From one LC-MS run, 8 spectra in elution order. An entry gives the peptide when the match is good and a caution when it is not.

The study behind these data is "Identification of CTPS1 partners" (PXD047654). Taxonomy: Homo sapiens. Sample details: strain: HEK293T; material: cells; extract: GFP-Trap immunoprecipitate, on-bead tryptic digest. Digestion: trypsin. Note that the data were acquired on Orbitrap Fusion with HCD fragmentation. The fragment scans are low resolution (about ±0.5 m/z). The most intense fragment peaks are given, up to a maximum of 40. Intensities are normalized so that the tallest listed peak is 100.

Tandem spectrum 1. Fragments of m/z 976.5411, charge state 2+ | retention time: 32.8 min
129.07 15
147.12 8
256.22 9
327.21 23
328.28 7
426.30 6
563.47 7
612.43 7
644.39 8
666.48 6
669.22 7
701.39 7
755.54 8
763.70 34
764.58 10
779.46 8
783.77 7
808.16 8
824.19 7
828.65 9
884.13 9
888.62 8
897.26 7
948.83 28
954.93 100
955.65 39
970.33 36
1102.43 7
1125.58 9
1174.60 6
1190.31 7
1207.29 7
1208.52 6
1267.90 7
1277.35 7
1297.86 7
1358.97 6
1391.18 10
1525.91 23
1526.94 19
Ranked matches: {"ALAAVPSAGSVQRVPSGAAGGK with an M+1 precursor": "90%"}
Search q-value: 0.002; Taxon: Homo sapiens
Identified fragments:
129.07 15 y1-H2O
147.12 8 y1
256.22 9 b3
327.21 23 b4
328.28 7 unassigned
426.30 6 b5
563.47 7 unassigned
612.43 7 unassigned
644.39 8 y8
666.48 6 unassigned
669.22 7 unassigned
701.39 7 unassigned
755.54 8 unassigned
763.70 34 y17 2+
764.58 10 unassigned
779.46 8 unassigned
783.77 7 unassigned
808.16 8 unassigned
824.19 7 unassigned
828.65 9 unassigned
884.13 9 y20 2+
888.62 8 unassigned
897.26 7 unassigned
948.83 28 unassigned
954.93 100 unassigned
955.65 39 unassigned
970.33 36 unassigned
1102.43 7 unassigned
1125.58 9 unassigned
1174.60 6 unassigned
1190.31 7 unassigned
1207.29 7 unassigned
1208.52 6 unassigned
1267.90 7 unassigned
1277.35 7 unassigned
1297.86 7 unassigned
1358.97 6 unassigned
1391.18 10 unassigned
1525.91 23 y17
1526.94 19 y17 M+1

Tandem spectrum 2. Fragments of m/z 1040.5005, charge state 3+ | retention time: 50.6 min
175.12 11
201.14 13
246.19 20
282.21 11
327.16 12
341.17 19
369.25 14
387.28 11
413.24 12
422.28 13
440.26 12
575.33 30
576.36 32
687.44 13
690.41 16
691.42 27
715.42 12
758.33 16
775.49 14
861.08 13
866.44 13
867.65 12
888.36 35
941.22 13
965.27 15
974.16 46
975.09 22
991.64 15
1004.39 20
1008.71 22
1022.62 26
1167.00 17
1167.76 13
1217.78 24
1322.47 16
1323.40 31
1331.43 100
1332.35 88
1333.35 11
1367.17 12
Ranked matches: {"VSLSAPMTTNGLPESTDSKEANLQQNEEK with an M+1 precursor": "45%", "VSLSAPMTTN(deam)GLPESTDSKEANLQQNEEK": "45%"}
A deamidated peptide is hard to tell from a heavier isotope of the unmodified one.
Taxon: Homo sapiens
Identified fragments (first sequence):
175.12 11 unassigned
201.14 13 unassigned
246.19 20 unassigned
282.21 11 b3-H2O
327.16 12 unassigned
341.17 19 unassigned
369.25 14 b4-H2O
387.28 11 b4
413.24 12 unassigned
422.28 13 unassigned
440.26 12 b5-H2O
575.33 30 unassigned
576.36 32 unassigned
687.44 13 y18 3+
690.41 16 unassigned
691.42 27 unassigned
715.42 12 unassigned
758.33 16 y6-NH3
775.49 14 y6
861.08 13 y15 2+
866.44 13 unassigned
867.65 12 unassigned
888.36 35 y7 or b9
941.22 13 unassigned
965.27 15 unassigned
974.16 46 y17 2+
975.09 22 unassigned
991.64 15 unassigned
1004.39 20 unassigned
1008.71 22 unassigned
1022.62 26 unassigned
1167.00 17 y21 2+
1167.76 13 unassigned
1217.78 24 unassigned
1322.47 16 unassigned
1323.40 31 unassigned
1331.43 100 y24 2+
1332.35 88 unassigned
1333.35 11 unassigned
1367.17 12 unassigned

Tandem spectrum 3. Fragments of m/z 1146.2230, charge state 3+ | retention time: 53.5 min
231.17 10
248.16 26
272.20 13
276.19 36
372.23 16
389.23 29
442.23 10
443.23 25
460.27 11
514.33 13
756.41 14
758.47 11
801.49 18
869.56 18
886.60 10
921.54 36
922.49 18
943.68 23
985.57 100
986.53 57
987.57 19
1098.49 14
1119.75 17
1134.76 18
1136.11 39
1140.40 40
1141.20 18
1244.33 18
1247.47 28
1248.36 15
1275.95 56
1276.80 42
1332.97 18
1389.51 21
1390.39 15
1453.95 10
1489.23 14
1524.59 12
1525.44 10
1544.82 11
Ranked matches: unassigned

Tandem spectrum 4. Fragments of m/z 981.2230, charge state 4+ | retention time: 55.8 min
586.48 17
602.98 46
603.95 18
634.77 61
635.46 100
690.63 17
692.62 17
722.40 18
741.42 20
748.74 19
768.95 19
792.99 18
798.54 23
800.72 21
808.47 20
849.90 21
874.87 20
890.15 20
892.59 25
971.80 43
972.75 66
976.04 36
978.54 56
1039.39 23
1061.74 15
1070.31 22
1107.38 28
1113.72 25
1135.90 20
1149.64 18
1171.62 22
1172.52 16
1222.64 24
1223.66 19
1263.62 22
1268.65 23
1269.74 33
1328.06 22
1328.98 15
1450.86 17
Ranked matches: {"NS(ph)PVTKTPPRDLPTIPGVTSPSSDEPPM(ox)EASQSHLR": "60%", "NSPVTKT(ph)PPRDLPTIPGVTSPSSDEPPM(ox)EASQSHLR": "10%"}
These differ only in where the modification sits.
Identified fragments (first sequence):
586.48 17 y10 2+
602.98 46 unassigned
603.95 18 unassigned
634.77 61 y11 2+
635.46 100 unassigned
690.63 17 unassigned
692.62 17 unassigned
722.40 18 unassigned
741.42 20 unassigned
748.74 19 unassigned
768.95 19 unassigned
792.99 18 b14 2+
798.54 23 y7
800.72 21 b15-H3PO4 2+ or y14 2+
808.47 20 b7
849.90 21 b15 2+
874.87 20 unassigned
890.15 20 unassigned
892.59 25 y16 2+
971.80 43 unassigned
972.75 66 unassigned
976.04 36 b18 2+
978.54 56 unassigned
1039.39 23 unassigned
1061.74 15 unassigned
1070.31 22 b20 2+
1107.38 28 unassigned
1113.72 25 unassigned
1135.90 20 unassigned
1149.64 18 unassigned
1171.62 22 y10
1172.52 16 y10 M+1
1222.64 24 unassigned
1223.66 19 unassigned
1263.62 22 b24 2+
1268.65 23 y11
1269.74 33 unassigned
1328.06 22 b25 2+
1328.98 15 unassigned
1450.86 17 unassigned

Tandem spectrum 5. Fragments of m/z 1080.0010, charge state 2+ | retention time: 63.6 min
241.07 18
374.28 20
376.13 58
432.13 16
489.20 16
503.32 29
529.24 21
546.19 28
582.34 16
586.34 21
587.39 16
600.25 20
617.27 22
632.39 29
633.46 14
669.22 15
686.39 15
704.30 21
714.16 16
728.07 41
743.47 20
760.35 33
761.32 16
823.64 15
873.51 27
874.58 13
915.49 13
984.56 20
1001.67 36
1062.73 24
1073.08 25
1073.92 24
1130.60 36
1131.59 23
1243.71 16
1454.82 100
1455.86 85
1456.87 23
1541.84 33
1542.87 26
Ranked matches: {"LFDLGETYAFNM(ox)HNNLDK with an M+1 precursor": "60%"}
Identified fragments:
241.07 18 unassigned
374.28 20 unassigned
376.13 58 b3
432.13 16 unassigned
489.20 16 y4 or b4
503.32 29 unassigned
529.24 21 unassigned
546.19 28 b5
582.34 16 unassigned
586.34 21 y5-NH3
587.39 16 unassigned
600.25 20 unassigned
617.27 22 unassigned
632.39 29 unassigned
633.46 14 unassigned
669.22 15 unassigned
686.39 15 unassigned
704.30 21 unassigned
714.16 16 unassigned
728.07 41 unassigned
743.47 20 unassigned
760.35 33 unassigned
761.32 16 unassigned
823.64 15 unassigned
873.51 27 unassigned
874.58 13 unassigned
915.49 13 unassigned
984.56 20 unassigned
1001.67 36 y8
1062.73 24 unassigned
1073.08 25 unassigned
1073.92 24 unassigned
1130.60 36 unassigned
1131.59 23 unassigned
1243.71 16 unassigned
1454.82 100 unassigned
1455.86 85 unassigned
1456.87 23 unassigned
1541.84 33 unassigned
1542.87 26 unassigned

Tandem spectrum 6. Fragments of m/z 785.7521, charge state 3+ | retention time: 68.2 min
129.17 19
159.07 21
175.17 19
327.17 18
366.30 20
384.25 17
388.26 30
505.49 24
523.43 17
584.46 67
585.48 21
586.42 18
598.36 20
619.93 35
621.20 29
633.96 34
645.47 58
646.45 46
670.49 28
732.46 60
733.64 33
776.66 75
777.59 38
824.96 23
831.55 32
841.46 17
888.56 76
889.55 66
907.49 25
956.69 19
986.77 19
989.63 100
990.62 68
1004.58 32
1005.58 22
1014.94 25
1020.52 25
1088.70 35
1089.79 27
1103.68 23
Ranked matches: {"TGPAGPEGKEQDVVTGVSPLLFR with an M+1 precursor": "99%"}
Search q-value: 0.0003; Taxon: Homo sapiens
Identified fragments:
129.17 19 unassigned
159.07 21 b2
175.17 19 y1
327.17 18 b4
366.30 20 b5-H2O
384.25 17 b5
388.26 30 unassigned
505.49 24 unassigned
523.43 17 unassigned
584.46 67 b12 2+
585.48 21 unassigned
586.42 18 unassigned
598.36 20 unassigned
619.93 35 unassigned
621.20 29 unassigned
633.96 34 b13 2+
645.47 58 y5
646.45 46 unassigned
670.49 28 unassigned
732.46 60 y6
733.64 33 y6 M+1
776.66 75 unassigned
777.59 38 unassigned
824.96 23 unassigned
831.55 32 y7
841.46 17 unassigned
888.56 76 y8
889.55 66 unassigned
907.49 25 b10-NH3
956.69 19 unassigned
986.77 19 unassigned
989.63 100 y9
990.62 68 y9 M+1
1004.58 32 unassigned
1005.58 22 unassigned
1014.94 25 y19 2+
1020.52 25 unassigned
1088.70 35 y10
1089.79 27 y10 M+1
1103.68 23 unassigned

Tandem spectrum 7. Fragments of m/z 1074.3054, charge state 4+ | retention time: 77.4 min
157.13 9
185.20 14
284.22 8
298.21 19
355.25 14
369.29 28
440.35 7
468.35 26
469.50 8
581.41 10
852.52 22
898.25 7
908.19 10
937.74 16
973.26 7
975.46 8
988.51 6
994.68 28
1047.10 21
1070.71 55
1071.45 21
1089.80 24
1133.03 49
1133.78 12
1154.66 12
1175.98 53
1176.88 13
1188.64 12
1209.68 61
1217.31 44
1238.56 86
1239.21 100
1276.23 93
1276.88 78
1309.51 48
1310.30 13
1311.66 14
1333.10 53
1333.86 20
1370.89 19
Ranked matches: {"AIIAVLSTEEQSAGLQQPSGIGQRPRPM(ox)SSEELPLASSWR with an M+1 precursor": "85%"}
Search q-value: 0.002; Taxon: Homo sapiens
Identified fragments:
157.13 9 a2 or y1-H2O
185.20 14 b2
284.22 8 unassigned
298.21 19 b3
355.25 14 unassigned
369.29 28 b4
440.35 7 a5
468.35 26 b5
469.50 8 b5 M+1
581.41 10 b6
852.52 22 y23 3+
898.25 7 unassigned
908.19 10 unassigned
937.74 16 y25 3+
973.26 7 unassigned
975.46 8 y26 3+
988.51 6 unassigned
994.68 28 unassigned
1047.10 21 y29 3+
1070.71 55 unassigned
1071.45 21 unassigned
1089.80 24 y30 3+
1133.03 49 y31 3+
1133.78 12 unassigned
1154.66 12 unassigned
1175.98 53 y32 3+
1176.88 13 unassigned
1188.64 12 unassigned
1209.68 61 unassigned
1217.31 44 unassigned
1238.56 86 y34 3+
1239.21 100 unassigned
1276.23 93 y35 3+
1276.88 78 unassigned
1309.51 48 unassigned
1310.30 13 unassigned
1311.66 14 b38 3+
1333.10 53 y37 3+
1333.86 20 unassigned
1370.89 19 unassigned

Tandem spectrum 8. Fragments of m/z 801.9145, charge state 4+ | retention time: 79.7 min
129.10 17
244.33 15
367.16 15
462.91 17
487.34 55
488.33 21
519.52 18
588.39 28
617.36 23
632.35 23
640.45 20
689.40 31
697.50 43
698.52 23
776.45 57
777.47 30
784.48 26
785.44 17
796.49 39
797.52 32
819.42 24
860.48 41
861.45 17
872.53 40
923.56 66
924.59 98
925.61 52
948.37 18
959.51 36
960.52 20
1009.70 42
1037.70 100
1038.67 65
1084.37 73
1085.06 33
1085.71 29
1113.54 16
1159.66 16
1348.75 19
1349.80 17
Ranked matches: {"RVVLGDGVQLPPGDYSTTPGGTLFSTTPGGTR with an M+1 precursor": "90%"}
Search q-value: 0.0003; Taxon: Homo sapiens
Identified fragments:
129.10 17 unassigned
244.33 15 y5 2+
367.16 15 unassigned
462.91 17 b9 2+
487.34 55 y5
488.33 21 y5 M+1
519.52 18 b10 2+
588.39 28 y6
617.36 23 unassigned
632.35 23 unassigned
640.45 20 b6
689.40 31 y7
697.50 43 b7
698.52 23 b7 M+1
776.45 57 y8
777.47 30 y8 M+1
784.48 26 unassigned
785.44 17 unassigned
796.49 39 b8
797.52 32 unassigned
819.42 24 y17 2+
860.48 41 unassigned
861.45 17 unassigned
872.53 40 unassigned
923.56 66 y9
924.59 98 b9
925.61 52 b9 M+1
948.37 18 unassigned
959.51 36 unassigned
960.52 20 unassigned
1009.70 42 a10
1037.70 100 b10
1038.67 65 b10 M+1
1084.37 73 y22 2+
1085.06 33 unassigned
1085.71 29 unassigned
1113.54 16 unassigned
1159.66 16 unassigned
1348.75 19 y14
1349.80 17 y14 M+1